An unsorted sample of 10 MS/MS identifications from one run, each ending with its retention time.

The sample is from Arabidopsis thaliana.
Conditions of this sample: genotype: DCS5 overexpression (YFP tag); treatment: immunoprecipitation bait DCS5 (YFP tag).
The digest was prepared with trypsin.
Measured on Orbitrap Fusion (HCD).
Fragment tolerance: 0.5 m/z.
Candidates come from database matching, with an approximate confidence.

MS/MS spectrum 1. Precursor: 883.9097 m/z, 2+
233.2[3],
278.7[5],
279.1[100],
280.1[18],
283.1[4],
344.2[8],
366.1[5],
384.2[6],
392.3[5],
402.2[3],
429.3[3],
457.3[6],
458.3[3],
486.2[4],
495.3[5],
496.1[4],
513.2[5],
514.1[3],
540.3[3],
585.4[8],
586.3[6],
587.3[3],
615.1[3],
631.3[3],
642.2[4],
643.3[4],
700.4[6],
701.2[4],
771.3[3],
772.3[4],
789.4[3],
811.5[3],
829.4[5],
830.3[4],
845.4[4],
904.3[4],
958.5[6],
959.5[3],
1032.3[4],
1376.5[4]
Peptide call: EGNTEEEDKPVFLPY, probability 0.99
Peak annotations: 279.1 is y2; 283.1 is b3-H2O; 384.2 is b4-H2O; 392.3 is y3; 402.2 is b4; 513.2 is b5-H2O; 642.2 is b6-H2O; 643.3 is b6-NH3; 771.3 is b7-H2O; 772.3 is b7-NH3; 789.4 is b7; 904.3 is b8; 1032.3 is b9
RT: 61.5 min

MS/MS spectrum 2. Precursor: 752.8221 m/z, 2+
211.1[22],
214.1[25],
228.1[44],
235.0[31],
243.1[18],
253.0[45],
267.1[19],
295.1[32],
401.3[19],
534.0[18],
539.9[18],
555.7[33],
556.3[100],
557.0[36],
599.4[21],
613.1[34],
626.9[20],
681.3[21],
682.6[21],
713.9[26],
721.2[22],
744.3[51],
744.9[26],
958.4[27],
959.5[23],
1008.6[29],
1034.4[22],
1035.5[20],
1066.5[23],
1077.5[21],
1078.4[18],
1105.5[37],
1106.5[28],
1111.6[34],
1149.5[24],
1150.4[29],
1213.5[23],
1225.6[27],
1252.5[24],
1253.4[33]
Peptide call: INQDTDRDFFM(+15.99)S, probability 0.99
Peak annotations: 211.1 is b2-NH3; 228.1 is b2; 235.0 is y2-H2O; 253.0 is y2; 626.9 is b10^2; 958.4 is b8; 1034.4 is y8; 1077.5 is a9; 1105.5 is b9; 1106.5 is b9 iso1; 1149.5 is y9; 1252.5 is b10
RT: 46.2 min

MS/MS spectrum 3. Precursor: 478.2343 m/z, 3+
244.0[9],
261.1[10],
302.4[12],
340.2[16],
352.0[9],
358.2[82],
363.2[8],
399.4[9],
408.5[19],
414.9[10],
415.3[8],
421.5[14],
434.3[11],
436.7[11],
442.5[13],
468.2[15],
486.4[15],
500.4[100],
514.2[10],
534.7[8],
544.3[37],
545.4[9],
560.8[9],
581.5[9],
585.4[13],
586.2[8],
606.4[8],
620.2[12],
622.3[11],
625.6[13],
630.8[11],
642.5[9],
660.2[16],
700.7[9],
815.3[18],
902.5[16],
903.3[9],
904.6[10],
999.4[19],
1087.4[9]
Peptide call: ATSSSPSDDVKPGGK, probability 0.99
Peak annotations: 244.0 is y5^2 or y3-NH3; 261.1 is y3; 340.2 is y4-H2O; 358.2 is y4; 363.2 is y11^3; 399.4 is y8-H2O^2; 408.5 is y8^2; 434.3 is b5; 486.4 is y5; 500.4 is y10^2; 585.4 is y6; 606.4 is b13-H2O^2; 630.8 is y13^2; 902.5 is y9; 903.3 is y9 iso1; 999.4 is y10
RT: 20.0 min

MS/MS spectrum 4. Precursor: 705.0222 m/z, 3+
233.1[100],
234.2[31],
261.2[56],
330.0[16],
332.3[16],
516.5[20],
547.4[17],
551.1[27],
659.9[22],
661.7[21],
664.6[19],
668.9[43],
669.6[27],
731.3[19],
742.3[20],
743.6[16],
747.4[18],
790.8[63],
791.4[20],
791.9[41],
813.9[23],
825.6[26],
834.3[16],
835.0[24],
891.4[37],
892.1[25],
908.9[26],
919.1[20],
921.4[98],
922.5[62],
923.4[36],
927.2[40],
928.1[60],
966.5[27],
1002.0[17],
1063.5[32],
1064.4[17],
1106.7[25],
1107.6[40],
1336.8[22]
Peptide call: LFANSPFTEGKPNGFLSMR, probability 0.99
Peak annotations: 233.1 is a2; 261.2 is b2; 332.3 is b3; 659.9 is y12-H2O^2; 668.9 is y12^2; 731.3 is b14^2; 742.3 is y13^2; 790.8 is y14^2; 825.6 is y15-H2O^2; 834.3 is y15^2; 891.4 is y16^2; 921.4 is y8; 922.5 is y8 iso1; 927.2 is y17^2; 1106.7 is y10; 1336.8 is y12
RT: 64.7 min

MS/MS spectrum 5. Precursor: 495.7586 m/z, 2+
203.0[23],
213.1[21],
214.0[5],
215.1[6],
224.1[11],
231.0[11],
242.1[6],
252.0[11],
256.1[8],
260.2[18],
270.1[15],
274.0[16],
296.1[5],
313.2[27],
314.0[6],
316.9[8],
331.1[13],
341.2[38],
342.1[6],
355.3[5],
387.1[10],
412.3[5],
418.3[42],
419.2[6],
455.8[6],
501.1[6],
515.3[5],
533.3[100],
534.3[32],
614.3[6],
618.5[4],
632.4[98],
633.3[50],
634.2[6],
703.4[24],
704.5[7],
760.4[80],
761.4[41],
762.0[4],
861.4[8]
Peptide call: ETGAVDSALK, probability 0.99
Peak annotations: 203.0 is a2; 213.1 is b2-H2O; 231.0 is b2; 260.2 is y2; 270.1 is b3-H2O; 313.2 is y3-H2O; 316.9 is y6^2; 331.1 is y3 or a4; 341.2 is b4-H2O; 418.3 is y4; 419.2 is y4 iso1; 515.3 is y5-H2O; 533.3 is y5; 534.3 is y5 iso1; 614.3 is y6-H2O; 632.4 is y6; 633.3 is y6 iso1; 703.4 is y7; 704.5 is y7 iso1; 760.4 is y8; 761.4 is y8 iso1; 861.4 is y9
RT: 29.3 min

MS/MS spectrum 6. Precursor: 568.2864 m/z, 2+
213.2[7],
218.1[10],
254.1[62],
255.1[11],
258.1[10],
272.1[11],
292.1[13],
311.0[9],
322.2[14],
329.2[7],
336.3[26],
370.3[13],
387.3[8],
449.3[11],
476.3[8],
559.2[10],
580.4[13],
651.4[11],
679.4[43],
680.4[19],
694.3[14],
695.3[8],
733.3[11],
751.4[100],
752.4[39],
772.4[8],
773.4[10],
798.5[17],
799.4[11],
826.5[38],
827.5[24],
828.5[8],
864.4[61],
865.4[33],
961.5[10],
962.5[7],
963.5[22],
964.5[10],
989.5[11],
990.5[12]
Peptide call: ATVLGSMEEAK, probability 0.99
Peak annotations: 218.1 is y2; 254.1 is b3-H2O; 272.1 is b3; 329.2 is y3-H2O; 476.3 is y4; 559.2 is precursor-H2O^2; 694.3 is y6; 695.3 is y6 iso1; 733.3 is y7-H2O; 751.4 is y7; 752.4 is y7 iso1; 772.4 is b8-NH3; 864.4 is y8; 865.4 is y8 iso1; 961.5 is a10; 963.5 is y9; 964.5 is y9 iso1; 989.5 is b10
RT: 40.5 min

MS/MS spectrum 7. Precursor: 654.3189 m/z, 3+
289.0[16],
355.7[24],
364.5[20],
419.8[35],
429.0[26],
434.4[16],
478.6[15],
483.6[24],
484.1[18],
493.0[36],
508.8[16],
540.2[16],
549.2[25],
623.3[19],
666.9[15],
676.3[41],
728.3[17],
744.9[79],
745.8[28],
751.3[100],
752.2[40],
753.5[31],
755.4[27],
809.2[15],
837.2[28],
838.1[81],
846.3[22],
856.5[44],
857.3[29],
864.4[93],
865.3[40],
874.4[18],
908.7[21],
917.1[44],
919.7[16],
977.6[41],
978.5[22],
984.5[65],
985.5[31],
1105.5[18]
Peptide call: GAPRPM(+15.99)ETQIISDDTWK, probability 0.99
Peak annotations: 419.8 is b8-H2O^2; 429.0 is b8^2; 434.4 is y3; 493.0 is b9^2; 540.2 is b10-H2O^2; 549.2 is y4; 751.3 is y6; 752.2 is y6 iso1; 755.4 is b7 or b14-H2O^2; 856.5 is b8; 857.3 is b8 iso1; 864.4 is y7; 865.3 is y7 iso1; 917.1 is y15^2; 977.6 is y8; 978.5 is y8 iso1; 984.5 is b9; 985.5 is b9 iso1; 1105.5 is y9
RT: 45.7 min

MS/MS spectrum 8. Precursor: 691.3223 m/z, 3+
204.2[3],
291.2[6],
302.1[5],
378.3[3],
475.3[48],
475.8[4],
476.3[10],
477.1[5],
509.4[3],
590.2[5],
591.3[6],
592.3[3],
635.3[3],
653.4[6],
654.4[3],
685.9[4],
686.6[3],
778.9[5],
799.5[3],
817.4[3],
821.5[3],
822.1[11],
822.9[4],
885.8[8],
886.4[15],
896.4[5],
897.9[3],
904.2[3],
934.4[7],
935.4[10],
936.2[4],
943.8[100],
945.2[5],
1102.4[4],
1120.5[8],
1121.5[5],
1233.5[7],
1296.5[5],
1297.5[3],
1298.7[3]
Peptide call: SVDGASGQHIESSNIDPSSGK, probability 0.99
Peak annotations: 204.2 is y2; 291.2 is y3; 302.1 is b3; 378.3 is y4; 475.3 is y5; 590.2 is y6; 817.4 is y8; 822.1 is y16^2; 885.8 is y18^2; 935.4 is b19^2 or b10-NH3; 943.8 is y19^2; 1120.5 is y11; 1121.5 is y11 iso1; 1233.5 is y12
RT: 31.4 min

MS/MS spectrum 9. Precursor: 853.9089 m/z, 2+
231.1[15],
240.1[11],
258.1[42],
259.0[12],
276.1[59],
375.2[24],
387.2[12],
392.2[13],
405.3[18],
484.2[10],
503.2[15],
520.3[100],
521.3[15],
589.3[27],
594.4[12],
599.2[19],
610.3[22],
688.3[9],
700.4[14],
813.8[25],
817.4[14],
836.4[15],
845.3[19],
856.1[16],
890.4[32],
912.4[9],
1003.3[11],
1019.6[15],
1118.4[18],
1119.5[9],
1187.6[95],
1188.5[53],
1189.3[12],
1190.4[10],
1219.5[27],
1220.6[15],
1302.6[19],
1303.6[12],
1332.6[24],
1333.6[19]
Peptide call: KFEDPAEGEDTLVEK, probability 0.99
Peak annotations: 258.1 is b2-H2O; 276.1 is y2 or b2; 375.2 is y3; 387.2 is b3-H2O; 405.3 is b3; 503.2 is b4-NH3; 520.3 is b4; 521.3 is b4 iso1; 589.3 is y5; 594.4 is y11^2; 599.2 is b5-H2O; 610.3 is b11^2; 688.3 is b6; 817.4 is b7; 890.4 is y8; 1003.3 is b9; 1019.6 is y9; 1118.4 is b10; 1119.5 is b10 iso1; 1187.6 is y11; 1188.5 is y11 iso1; 1219.5 is b11; 1220.6 is b11 iso1; 1302.6 is y12; 1303.6 is y12 iso1; 1332.6 is b12; 1333.6 is b12 iso1
RT: 40.7 min

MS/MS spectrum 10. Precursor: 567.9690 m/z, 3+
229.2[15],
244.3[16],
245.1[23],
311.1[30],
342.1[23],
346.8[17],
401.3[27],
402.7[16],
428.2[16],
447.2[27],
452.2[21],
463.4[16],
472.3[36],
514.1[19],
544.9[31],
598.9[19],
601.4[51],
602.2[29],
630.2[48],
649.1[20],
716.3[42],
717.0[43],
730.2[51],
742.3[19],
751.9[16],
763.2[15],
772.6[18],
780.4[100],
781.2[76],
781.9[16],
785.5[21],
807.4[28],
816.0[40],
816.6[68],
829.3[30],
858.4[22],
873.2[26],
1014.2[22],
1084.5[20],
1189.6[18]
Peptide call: AATNRPFDLDEAIIR, probability 0.99
Peak annotations: 244.3 is b3; 401.3 is y3; 428.2 is b8-H2O^2; 472.3 is y4; 514.1 is b5; 601.4 is y5; 716.3 is y6; 730.2 is y12^2; 780.4 is y13^2; 816.0 is y14^2; 829.3 is y7; 873.2 is b8
RT: 57.4 min